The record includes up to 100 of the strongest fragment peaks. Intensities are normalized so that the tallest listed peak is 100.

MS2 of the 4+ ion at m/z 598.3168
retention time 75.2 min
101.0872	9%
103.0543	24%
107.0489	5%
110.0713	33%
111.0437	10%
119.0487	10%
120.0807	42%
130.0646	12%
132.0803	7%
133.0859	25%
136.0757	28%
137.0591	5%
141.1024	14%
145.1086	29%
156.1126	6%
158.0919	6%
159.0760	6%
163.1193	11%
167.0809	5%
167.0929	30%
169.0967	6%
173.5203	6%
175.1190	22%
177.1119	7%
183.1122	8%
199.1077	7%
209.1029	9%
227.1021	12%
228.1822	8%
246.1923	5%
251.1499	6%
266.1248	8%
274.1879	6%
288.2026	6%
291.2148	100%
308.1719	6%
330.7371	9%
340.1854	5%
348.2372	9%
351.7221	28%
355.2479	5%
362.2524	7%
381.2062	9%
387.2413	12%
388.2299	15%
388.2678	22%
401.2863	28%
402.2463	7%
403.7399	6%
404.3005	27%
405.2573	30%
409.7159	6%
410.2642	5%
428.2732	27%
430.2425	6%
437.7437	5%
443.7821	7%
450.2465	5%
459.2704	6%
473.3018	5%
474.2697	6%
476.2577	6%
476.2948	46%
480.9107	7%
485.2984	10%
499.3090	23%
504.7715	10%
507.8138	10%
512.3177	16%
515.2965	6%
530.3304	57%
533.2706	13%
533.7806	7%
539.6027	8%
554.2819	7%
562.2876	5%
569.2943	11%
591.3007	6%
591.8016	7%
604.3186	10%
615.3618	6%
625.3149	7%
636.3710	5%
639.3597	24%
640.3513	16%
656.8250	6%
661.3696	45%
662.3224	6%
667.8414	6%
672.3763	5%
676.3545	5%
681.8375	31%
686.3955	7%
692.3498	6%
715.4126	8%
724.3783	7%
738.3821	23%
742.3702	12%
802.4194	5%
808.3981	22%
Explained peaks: y1 +K[iTRAQ4plex] = 291.2148; y2 +N = 405.2573; y3 +A = 476.2948; y4 +Y = 639.3597; y5 +Y = 802.4194; b6²⁺ = 533.2706; b9²⁺ +APE = 681.8375; b10²⁺ +L = 738.3821; y1-NH3 = 274.1879; y2-NH3 = 388.2299; y3-NH3 = 459.2704; internal-PEL = 340.1854; imm. H = 110.0713; imm. F = 120.0807; imm. Y = 136.0757; tag ion = 145.1086
Matches:
1) [iTRAQ4plex]-RH[Carbamidomethyl]PYFYAPELLYYANK[iTRAQ4plex] (prob. 65%)
Neutral mass: 2389.238 Da

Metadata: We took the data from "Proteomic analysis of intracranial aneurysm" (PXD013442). Material from Homo sapiens was analysed. Conditions of this sample: material: brain vessel tissue; groups in itraq mix: control and three intracranial aneurysm subgroups (pooled). The protease used was trypsin. MS/MS on LTQ Orbitrap, fragmentation by HCD.